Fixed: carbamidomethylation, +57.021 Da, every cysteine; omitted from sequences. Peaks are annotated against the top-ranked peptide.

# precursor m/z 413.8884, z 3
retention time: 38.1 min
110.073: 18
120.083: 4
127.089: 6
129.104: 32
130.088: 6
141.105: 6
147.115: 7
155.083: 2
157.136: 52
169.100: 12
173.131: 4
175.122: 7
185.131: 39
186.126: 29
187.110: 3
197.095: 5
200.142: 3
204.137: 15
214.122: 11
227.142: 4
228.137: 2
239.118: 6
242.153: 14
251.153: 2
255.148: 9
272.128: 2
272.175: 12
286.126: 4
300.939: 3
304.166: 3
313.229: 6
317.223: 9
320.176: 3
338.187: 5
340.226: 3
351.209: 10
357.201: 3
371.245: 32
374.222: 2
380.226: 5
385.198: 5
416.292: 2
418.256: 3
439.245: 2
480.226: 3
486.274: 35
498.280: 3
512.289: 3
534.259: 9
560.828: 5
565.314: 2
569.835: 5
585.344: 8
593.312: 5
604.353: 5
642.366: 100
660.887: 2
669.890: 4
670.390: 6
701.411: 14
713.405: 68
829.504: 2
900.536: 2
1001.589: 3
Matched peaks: 175.122 y1 +R; 304.166 y2 +E; 534.259 y4 +TE; 480.226 b5; 593.312 b6 +L; 565.314 a6; 110.073 imm H
Best candidate: GHDIGLITEER
Reliability: fairly high, 90%
Modified residues: none
Intensity explained: 7%
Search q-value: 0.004
Source protein: tRNA uridine 5-carboxymethylaminomethyl modification enzyme MnmG (trmF, A0A1D2KGJ1)
Position in protein: 453-463
Measured neutral mass: 1238.643 Da
Stretches of unproven order: G1-G5, T8-E9
Apparently also in the isolation window: IAGVDVPR [z=2] - 185.131 b2; 242.153 b3; 272.175 y2; 371.245 y3; 486.274 y4; 585.344 y5; 642.366 y6; 713.405 y7

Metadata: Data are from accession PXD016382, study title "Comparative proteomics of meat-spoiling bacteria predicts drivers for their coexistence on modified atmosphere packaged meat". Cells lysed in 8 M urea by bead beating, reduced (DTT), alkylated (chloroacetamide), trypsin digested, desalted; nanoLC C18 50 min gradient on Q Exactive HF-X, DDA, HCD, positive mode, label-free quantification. Conditions of this sample: material: bacterial cells; medium: meat simulation medium; time: exponential growth phase. Digestion enzyme: trypsin. Acquisition details: instrument Q Exactive HF-X, fragmentation HCD.